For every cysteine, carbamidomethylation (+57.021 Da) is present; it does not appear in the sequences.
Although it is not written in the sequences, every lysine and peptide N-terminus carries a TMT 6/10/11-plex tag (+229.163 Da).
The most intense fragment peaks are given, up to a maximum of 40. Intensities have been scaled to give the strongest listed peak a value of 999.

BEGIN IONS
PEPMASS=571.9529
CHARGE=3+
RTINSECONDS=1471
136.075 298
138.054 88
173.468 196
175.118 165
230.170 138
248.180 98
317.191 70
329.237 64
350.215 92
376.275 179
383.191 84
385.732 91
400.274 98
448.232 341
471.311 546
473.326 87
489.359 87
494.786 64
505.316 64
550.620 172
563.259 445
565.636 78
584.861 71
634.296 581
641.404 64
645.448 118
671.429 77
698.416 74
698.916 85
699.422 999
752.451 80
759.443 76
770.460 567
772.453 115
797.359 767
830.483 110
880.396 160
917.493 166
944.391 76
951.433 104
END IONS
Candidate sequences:
#1 VAAVEAM(ox)YADMAAR, very high, 99%
Mods: oxidation on M7; Calculated mass: 1712.8429 Da; Protein: 60S ribosomal protein L20 (CTHT_0056900, G0SCE2); Protein positions: 100-113; Order not shown by the fragments: V4-E5
Matched peaks:
136.075	imm. Y
175.118	y1
230.170	whole tag
317.191	y3
329.237	b1
400.274	b2
448.232	y4
471.311	b3
550.620	p-CH4SO^3
563.259	y5
634.296	y6
671.429	a5
699.422	b5
752.451	b6-H2O
770.460	b6
797.359	y7
880.396	y8-CH4SO
917.493	b7
944.391	y8
951.433	y9-CH4SO

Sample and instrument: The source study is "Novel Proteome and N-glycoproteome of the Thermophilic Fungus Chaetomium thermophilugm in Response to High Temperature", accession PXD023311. Derived from Thermochaetoides thermophila. Experimental condition: strain: CGMCC 3.17990; material: mycelium; medium: CCM medium; time: 3 days growth; temperature: 30, 50 and 55 °C mixed in one TMT set; fraction: 7. Digest: trypsin. The spectra come from Q Exactive Plus, and fragmentation was by HCD.